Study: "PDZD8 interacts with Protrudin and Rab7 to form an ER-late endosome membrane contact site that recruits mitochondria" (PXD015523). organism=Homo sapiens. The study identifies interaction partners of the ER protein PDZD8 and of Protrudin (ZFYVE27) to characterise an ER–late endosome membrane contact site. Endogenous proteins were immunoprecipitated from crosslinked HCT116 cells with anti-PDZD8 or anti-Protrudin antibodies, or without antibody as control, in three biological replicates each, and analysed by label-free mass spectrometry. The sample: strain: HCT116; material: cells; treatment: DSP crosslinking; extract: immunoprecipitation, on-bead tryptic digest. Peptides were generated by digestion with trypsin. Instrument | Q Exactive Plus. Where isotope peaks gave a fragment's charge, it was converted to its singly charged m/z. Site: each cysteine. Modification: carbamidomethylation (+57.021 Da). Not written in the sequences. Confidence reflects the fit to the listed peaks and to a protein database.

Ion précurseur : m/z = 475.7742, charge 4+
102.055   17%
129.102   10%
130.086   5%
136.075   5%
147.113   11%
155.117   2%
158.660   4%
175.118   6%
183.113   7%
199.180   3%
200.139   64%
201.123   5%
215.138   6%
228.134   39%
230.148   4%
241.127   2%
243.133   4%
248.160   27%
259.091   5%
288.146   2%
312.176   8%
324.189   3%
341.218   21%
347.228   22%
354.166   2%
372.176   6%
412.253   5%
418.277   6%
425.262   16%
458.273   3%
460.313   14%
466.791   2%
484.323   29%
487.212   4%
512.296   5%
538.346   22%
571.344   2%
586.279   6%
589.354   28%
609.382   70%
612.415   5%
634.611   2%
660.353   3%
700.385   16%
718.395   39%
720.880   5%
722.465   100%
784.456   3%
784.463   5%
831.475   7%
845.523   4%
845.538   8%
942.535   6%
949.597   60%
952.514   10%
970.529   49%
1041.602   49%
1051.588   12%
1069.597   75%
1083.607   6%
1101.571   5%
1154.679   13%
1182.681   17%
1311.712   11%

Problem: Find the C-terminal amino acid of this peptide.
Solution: That is lysine (K).

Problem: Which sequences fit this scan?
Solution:
* TRLIKGDGEVLEEIVTK: firm

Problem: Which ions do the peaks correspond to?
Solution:
imm(E)	102.055
y1-H2O	129.102
y1-NH3	130.086
y1	147.113
int. VT-H2O	183.113
int. VT	201.123
int. LE-CO	215.138
y2-H2O	230.148
b2-NH3	241.127
int. LE	243.133
y2	248.160
int. EE	259.091
y3	347.228
int. LEE-H2O	354.166
int. LEE	372.176
y4	460.313
b4	484.323
y5-H2O	571.344
y5	589.354
b5	612.415
y6-H2O	700.385
y6	718.395
b13^2	720.880
b7	784.463
y7	831.475
a9	942.535
b9-H2O	952.514
b9	970.529
a10	1041.602
b10-H2O	1051.588
b10	1069.597
a11	1154.679
b11	1182.681
b12	1311.712

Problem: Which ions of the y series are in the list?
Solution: y1, y2, y3, y4, y5, y6 and y7.

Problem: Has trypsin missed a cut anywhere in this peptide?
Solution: 2, after R2 and K5.